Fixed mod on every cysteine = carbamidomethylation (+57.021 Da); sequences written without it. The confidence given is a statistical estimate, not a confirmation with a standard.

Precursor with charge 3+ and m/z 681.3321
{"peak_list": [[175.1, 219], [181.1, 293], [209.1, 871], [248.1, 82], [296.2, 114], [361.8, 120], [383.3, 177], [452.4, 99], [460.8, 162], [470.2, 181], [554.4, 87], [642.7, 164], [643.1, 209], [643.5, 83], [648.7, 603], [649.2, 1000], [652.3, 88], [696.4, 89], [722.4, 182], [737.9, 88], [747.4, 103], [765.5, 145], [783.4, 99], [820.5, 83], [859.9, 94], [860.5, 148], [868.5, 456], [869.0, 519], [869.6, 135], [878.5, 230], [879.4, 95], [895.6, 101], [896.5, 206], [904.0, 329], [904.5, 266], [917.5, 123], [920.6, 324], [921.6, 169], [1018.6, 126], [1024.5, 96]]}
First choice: HASSSPESLKPTPAPGS(ph)RR
Confidence in the match: 0.45
Close rivals: HASSSPESLKPT(ph)PAPGSRR (confidence 0.05)
Same sequence; the site is what is uncertain.
Measured neutral mass: 2040.974 Da
Fragment assignments under the best match: y1 (175.1); y5 (652.3); y7 (820.5); y9 (1018.6); y17++ (917.5); b2 (209.1); b3 (296.2); b4 (383.3); b5 (470.2); b7 (696.4); b8 (783.4); b9 (896.5); b10 (1024.5); y5-H3PO4 (554.4); y7-H3PO4 (722.4); y9-H3PO4++ (460.8); y17-H3PO4++ (868.5); y18-H3PO4++ (904.0); b8-H2O (765.5); b9-H2O (878.5); a2 (181.1); parent-H3PO4+++ (648.7); b9-H2O 13C (879.4)

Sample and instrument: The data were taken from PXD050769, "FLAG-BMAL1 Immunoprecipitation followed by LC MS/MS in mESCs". Biological source: Mus musculus. The proteins had been digested by trypsin. MS2 spectra: HCD, acquired on LTQ Orbitrap. Expect fragment mass errors of up to 0.5 m/z.